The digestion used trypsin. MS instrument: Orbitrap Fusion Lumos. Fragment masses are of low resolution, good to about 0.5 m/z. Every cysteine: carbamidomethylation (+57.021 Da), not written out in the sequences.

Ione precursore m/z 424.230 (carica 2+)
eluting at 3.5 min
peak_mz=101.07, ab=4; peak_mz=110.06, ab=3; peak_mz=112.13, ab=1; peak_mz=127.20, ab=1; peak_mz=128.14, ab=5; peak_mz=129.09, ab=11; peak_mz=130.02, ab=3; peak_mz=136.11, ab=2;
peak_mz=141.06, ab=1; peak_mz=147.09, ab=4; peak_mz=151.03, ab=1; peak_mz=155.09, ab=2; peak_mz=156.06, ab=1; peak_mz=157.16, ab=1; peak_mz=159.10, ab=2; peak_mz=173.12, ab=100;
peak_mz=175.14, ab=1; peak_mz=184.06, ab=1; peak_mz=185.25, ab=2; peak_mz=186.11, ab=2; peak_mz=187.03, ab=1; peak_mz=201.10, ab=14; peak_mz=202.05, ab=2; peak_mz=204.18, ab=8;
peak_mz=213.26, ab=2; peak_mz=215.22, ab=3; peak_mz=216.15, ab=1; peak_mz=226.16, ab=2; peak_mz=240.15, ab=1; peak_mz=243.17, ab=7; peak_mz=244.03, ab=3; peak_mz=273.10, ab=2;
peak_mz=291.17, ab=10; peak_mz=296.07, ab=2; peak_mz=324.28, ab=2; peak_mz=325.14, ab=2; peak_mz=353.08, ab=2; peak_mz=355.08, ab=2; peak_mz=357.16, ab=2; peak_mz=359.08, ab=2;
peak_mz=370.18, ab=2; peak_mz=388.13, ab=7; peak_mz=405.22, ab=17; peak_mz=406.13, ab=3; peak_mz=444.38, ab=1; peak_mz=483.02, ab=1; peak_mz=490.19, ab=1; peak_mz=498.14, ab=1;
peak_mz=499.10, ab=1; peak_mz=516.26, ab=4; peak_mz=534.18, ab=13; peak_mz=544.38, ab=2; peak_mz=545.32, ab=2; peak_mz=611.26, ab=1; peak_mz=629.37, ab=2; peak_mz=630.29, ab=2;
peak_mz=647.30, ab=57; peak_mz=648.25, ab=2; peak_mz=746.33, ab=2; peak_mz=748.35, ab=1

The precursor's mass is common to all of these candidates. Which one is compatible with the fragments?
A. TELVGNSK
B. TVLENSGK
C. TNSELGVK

B fits best.

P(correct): 0.99
Peak identities: 147.09 -> y1, 204.18 -> y2, 291.17 -> y3, 405.22 -> y4, 534.18 -> y5, 647.30 -> y6, 746.33 -> y7, 201.10 -> b2, 129.09 -> y1-H2O, 273.10 -> y3-H2O, 388.13 -> y4-NH3, 516.26 -> y5-H2O, 629.37 -> y6-H2O, 630.29 -> y6-NH3, 173.12 -> a2, 406.13 -> y4 M+1, 648.25 -> y6 M+1